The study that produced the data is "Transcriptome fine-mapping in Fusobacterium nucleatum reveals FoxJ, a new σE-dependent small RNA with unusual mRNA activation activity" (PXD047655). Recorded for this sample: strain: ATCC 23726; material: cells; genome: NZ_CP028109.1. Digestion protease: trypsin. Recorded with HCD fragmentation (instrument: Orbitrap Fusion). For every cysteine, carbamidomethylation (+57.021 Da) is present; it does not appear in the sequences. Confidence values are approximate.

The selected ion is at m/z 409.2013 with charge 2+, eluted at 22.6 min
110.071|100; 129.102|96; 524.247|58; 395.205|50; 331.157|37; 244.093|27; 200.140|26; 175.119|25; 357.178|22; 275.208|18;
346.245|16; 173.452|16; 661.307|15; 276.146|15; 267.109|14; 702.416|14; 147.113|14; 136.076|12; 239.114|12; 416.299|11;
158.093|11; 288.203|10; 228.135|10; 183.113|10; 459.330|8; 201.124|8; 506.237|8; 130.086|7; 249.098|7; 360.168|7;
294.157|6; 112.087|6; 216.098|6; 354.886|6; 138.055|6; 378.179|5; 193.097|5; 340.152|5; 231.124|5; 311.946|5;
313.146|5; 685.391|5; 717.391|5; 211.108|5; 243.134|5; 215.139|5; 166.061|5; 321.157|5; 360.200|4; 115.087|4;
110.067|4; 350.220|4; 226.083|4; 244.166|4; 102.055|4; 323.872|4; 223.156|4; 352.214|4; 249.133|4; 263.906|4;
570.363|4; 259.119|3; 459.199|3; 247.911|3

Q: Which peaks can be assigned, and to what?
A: 175.119 (y1+ +R) | 395.205 (y3+ +GY) | 524.247 (y4+ +E) | 661.307 (y5+ +H) | 331.157 (y5++) | 294.157 (b3+ +GVH) | 158.093 (y1-NH3+) | 321.157 (y2-NH3+) | 378.179 (y3-NH3+) | 506.237 (y4-H2O+) | 276.146 (b3-H2O+) | 129.102 (a2+) | 239.114 (int(HE-CO)) | 249.098 (int(HE-H2O)) | 267.109 (int(HE)) | 102.055 (imm E) | 110.071 (imm H) | 112.087 (imm R-NH3) | 136.076 (imm Y)

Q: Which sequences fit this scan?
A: GVHEGYR
Conf.: 0.95
Probable co-eluting peptide: INEIAKK (2+, m/z 408.25): 147.113 (y1+) | 228.135 (b2+) | 275.208 (y2+) | 346.245 (y3+) | 357.178 (b3+) | 459.330 (y4+) | 702.416 (y6+)